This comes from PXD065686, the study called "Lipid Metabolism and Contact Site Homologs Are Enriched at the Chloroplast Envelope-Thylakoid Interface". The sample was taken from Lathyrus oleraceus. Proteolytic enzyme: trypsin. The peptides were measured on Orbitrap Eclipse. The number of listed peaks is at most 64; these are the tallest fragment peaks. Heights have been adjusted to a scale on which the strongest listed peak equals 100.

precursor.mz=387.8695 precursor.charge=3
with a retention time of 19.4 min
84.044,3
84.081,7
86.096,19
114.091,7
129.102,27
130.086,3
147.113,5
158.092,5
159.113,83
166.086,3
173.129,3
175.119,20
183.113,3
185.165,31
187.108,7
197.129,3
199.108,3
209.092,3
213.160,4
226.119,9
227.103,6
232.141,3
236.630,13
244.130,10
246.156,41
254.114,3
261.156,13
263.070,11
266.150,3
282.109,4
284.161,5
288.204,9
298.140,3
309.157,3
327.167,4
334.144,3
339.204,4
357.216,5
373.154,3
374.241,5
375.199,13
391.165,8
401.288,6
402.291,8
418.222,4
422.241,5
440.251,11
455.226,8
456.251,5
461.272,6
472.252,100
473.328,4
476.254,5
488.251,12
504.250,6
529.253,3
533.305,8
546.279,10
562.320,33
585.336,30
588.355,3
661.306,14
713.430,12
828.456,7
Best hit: SVM(+15.99)DKLPEAR
Confidence: 99%
Other contenders: -
Molecular formula: C48H84N14O17S; Share of listed intensity explained: 62%; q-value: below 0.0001; From protein: Sulfoquinovosyl transferase sqd2 (KIW84_076735, A0A9D4VZ11); Residues: 340-349; Organism: Pisum sativum; Measured neutral mass: 1160.587 Da; Residues the ladder does not order: S1-V2
Ions assigned:
472.252 y4
159.113 a2
246.156 y2
585.336 y5
175.119 y1
86.096 L/I immonium
236.630 y4++
375.199 y3
488.251 y8++
713.430 y6
263.070 int. M(+15.99)D
244.130 int. DK
391.165 int. M(+15.99)DK
455.226 y4-NH3
828.456 y7
187.108 b2
84.081 K-NH3 immonium
504.250 int. M(+15.99)DKL
227.103 int. PE
456.251 y8-CH4SO++
158.092 y1-NH3
357.216 y6++
334.144 b3
209.092 int. PE-H2O
199.108 int. PE-CO
84.044 E-H2O immonium
298.140 int. PEA